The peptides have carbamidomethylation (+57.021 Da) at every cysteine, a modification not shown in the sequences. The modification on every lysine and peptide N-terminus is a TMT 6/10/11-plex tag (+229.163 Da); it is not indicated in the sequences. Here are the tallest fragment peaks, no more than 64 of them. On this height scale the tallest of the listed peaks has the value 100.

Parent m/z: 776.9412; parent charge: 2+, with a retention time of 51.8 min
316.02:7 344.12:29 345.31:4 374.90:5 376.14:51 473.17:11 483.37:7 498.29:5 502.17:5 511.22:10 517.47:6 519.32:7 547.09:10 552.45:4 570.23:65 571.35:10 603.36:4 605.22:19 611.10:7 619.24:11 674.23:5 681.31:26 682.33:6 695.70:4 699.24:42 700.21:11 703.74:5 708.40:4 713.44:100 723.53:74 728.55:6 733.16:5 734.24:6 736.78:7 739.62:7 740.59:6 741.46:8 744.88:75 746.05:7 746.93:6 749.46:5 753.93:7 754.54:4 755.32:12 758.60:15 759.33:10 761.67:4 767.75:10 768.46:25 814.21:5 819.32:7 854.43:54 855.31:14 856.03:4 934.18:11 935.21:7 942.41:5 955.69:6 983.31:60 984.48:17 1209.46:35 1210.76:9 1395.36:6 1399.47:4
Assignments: 376.14: y1 +K | 473.17: y2 +P | 570.23: y3 +P | 699.24: y4 +E | 942.41: y6 +QD | 1209.46: y9 +PGI | 605.22: y9^2+ | 344.12: b1 +N | 498.29: b3 +PG | 611.10: b4 +I | 854.43: b6 +QD | 983.31: b7 +E | 681.31: y4-H2O | 316.02: a1 | 767.75: prec-H2O^2+ | 571.35: y3 iso1 | 700.21: y4 iso1 | 855.31: b6 iso1 | 984.48: b7 iso1
Suggested sequence: NPGIQDEPPK
How sure: firm
Could also be: none
PTMs: only the fixed ones; Formula: C63[13C]8H115N15[15N]2O21; Theoretical neutral mass: 1551.8663 Da; Precursor error: +1.0 ppm; Share of listed intensity explained: 47%; Cleavages seen: 7 of 9; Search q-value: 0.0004; Order not fixed by the main ion series: P2-G3, Q5-D6

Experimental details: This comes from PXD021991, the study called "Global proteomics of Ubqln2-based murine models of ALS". Species listed for the study: Homo sapiens and Mus musculus. Sample details: material: hippocampus; tmt channels: Ubqln2 knockout and wild type littermates mixed; method: TMT10-plex SPS-MS3, Orbitrap Fusion; fraction: 10. Protein cleavage by trypsin. Which fragmentation method? CID. Fragment masses are of low resolution, good to about 0.5 m/z.